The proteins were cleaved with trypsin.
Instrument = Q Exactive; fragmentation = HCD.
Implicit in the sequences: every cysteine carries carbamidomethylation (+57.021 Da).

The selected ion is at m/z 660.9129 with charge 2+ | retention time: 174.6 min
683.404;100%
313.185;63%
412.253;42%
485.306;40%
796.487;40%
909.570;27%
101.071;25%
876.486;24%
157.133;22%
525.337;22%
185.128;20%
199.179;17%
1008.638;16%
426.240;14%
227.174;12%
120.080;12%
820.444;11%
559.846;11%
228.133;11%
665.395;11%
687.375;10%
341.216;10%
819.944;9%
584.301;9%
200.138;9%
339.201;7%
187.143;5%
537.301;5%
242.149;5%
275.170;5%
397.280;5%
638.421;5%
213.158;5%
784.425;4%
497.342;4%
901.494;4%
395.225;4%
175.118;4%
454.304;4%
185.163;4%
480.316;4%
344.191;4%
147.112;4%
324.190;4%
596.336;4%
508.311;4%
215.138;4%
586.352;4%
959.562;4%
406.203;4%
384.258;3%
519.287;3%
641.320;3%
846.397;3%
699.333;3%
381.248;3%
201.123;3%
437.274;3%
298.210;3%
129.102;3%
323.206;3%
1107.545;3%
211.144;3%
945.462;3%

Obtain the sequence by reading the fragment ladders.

Charge 2+ and m/z 660.9129 put the neutral mass of the precursor at 1319.811 Da.

y series, reading in from the C-terminus, initial value water plus a proton (19.018):
y1 147.112: +128.094 = K
y2 275.170: +128.058 = Q
y4 485.306: +210.136 = possibly L/I + P
y5 586.352: +101.046 = T
y6 683.404: +97.052 = P
y7 796.487: +113.083 = L/I
y8 909.570: +113.083 = L/I
y9 1008.638: +99.068 = V
What is left from the last y ion to MH+: 312.18 = a gap of unknown composition

Reading from the N-terminal end, the b series starts at a proton (1.007):
b2 185.128: +184.121 = possibly A + L/I
b3 313.185: +128.057 = Q
b4 412.253: +99.068 = V
b5 525.337: +113.084 = L/I
b6 638.421: +113.084 = L/I

Reading, N- to C-terminus: {184.121}QVLLPT{210.136}QK (unresolved stretches are given as masses). Mass does not tell L from I, so L stands for either.

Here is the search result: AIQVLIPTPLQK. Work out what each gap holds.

184.121 = AI (calculated 184.121)
210.136 = PL (calculated 210.137)
Peptide mass: 1319.818 Da (calculated).

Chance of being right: 99%
Fragment assignments:
147.112 y1+
275.170 y2+
485.306 y4+
586.352 y5+
683.404 y6+
796.487 y7+
909.570 y8+
1008.638 y9+
185.128 b2+
313.185 b3+
412.253 b4+
525.337 b5+
638.421 b6+
129.102 y1-H2O+
665.395 y6-H2O+
559.846 y10-H2O++
395.225 b4-NH3+
508.311 b5-NH3+
157.133 a2+
384.258 a4+
497.342 a5+
185.163 internal VL-CO
199.179 internal LI-CO
200.138 internal QV-CO
211.144 internal IP
213.158 internal VL
227.174 internal LI
228.133 internal QV
242.149 internal IQ
339.201 internal PLQ
341.216 internal IQV
537.301 internal PTPLQ
101.071 immonium Q